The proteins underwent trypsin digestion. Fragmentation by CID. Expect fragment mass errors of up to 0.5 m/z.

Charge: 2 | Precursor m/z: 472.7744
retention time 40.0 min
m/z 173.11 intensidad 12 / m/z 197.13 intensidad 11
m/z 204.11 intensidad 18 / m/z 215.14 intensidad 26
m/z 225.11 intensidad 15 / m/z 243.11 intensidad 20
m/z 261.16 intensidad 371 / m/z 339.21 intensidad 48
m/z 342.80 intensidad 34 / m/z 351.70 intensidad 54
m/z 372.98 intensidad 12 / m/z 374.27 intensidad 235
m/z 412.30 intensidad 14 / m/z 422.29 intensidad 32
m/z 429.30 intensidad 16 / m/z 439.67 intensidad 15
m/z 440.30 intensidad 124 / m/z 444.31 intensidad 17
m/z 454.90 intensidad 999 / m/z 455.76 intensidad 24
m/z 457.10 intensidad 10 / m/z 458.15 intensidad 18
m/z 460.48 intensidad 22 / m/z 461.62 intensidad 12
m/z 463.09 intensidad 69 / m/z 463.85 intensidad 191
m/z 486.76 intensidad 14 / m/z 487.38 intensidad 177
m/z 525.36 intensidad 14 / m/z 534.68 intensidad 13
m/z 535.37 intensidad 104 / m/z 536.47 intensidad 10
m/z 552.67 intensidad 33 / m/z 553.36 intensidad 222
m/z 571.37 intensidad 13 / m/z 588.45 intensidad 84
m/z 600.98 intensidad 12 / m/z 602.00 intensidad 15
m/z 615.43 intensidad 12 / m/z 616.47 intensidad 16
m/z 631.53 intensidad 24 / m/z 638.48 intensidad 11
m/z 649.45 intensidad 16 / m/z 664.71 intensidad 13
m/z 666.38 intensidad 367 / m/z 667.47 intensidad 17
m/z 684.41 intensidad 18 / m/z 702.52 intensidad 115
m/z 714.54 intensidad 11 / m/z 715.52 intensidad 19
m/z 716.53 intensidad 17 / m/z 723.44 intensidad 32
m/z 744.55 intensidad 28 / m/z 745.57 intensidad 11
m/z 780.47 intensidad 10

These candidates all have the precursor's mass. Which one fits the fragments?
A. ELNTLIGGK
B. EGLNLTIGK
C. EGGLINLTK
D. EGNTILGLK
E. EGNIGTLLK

Select A (ELNTLIGGK).

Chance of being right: 0.99
Fragment annotation: 215.14 is a2 | 261.16 is y3 | 339.21 is b3-H2O | 351.70 is y7²⁺ | 374.27 is y4 | 440.30 is b4-H2O | 463.85 is p-H2O²⁺ | 487.38 is y5 | 553.36 is b5-H2O | 588.45 is y6 | 666.38 is b6-H2O | 702.52 is y7 | 723.44 is b7-H2O